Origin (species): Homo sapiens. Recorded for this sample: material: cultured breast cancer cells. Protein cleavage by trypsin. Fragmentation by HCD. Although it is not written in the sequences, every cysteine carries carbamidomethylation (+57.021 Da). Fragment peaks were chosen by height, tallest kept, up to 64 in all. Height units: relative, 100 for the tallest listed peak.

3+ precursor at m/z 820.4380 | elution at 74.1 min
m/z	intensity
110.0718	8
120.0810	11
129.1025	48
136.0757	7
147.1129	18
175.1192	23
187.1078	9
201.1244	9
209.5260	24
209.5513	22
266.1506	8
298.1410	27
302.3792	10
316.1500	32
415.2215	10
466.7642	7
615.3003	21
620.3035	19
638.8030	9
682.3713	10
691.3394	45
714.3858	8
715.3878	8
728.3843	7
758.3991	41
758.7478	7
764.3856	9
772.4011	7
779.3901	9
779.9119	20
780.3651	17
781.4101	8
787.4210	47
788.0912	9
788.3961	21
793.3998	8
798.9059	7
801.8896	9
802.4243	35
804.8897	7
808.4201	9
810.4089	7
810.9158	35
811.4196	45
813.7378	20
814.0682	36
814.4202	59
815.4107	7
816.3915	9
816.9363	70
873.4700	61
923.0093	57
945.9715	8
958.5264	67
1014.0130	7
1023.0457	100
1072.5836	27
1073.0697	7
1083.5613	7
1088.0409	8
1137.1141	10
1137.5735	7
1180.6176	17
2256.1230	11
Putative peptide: VSEVEAVLSQKEVELKASETQR
Estimated probability: 0.99
Modified residues: none; Formula: C104H179N29O39; Precursor mass error: +0.3 ppm; Intensity explained: 55%; Protein match: Citron Rho-interacting kinase (CIT, O14578); Residues: 479-500; Order not shown by the fragments: S9-E14, L15-K16, S18-Q21
What each peak is: 175.1192 y1 | 187.1078 b2 | 201.1244 internal LS | 298.1410 b3-H2O | 316.1500 b3 | 415.2215 b4 | 466.7642 y8++ | 615.3003 b6 | 620.3035 y5 | 691.3394 y6 | 715.3878 y19+++ | 764.3856 b14++ | 787.4210 y21+++ | 808.4201 y14-NH3++ | 814.4202 parent-H2O+++ | 816.9363 y14++ | 873.4700 y15++ | 923.0093 y16++ | 958.5264 y17++ | 1023.0457 y18++ | 1072.5836 y19++ | 1137.1141 y20++ | 1180.6176 y21++